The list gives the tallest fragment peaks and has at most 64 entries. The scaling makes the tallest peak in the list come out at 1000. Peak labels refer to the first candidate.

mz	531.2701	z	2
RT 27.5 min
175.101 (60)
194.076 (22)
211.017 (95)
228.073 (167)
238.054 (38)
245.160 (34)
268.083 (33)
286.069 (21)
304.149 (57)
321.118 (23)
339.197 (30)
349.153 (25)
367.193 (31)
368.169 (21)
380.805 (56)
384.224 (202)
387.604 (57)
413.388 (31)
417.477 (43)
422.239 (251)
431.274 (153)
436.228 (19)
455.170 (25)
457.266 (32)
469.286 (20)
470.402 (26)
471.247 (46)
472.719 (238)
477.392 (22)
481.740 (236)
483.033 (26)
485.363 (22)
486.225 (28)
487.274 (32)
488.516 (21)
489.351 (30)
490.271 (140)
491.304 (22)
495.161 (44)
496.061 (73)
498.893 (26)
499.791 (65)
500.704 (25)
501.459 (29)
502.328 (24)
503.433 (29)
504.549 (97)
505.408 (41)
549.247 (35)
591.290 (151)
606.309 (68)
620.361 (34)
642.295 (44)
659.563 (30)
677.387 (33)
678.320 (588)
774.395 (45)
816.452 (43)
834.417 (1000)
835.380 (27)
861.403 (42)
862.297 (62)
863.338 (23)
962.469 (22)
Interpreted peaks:
mz,ion
367.193,b3-NH3
384.224,b3
471.247,b4
481.740,y7²⁺
591.290,y4
678.320,y5
834.417,y6
962.469,y7
Proposed peptides:
* VQK[Formyl]STWER | 90%
Modified residues: formylation on K3 | Explained intensity: 44% | Bond coverage: 4 of 7 | Neutral mass: 1060.526 Da | Stretches of unproven order: T5-R8

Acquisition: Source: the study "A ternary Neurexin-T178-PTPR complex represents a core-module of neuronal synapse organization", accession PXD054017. The study's record names Mus musculus and Rattus norvegicus. Sample conditions: material: brain membrane fraction; genotype: HA-CBLN1 knock-in; treatment: affinity purification with anti-HA-CBLN1; method: Orbitrap Elite, CID top10. Digestion enzyme: trypsin.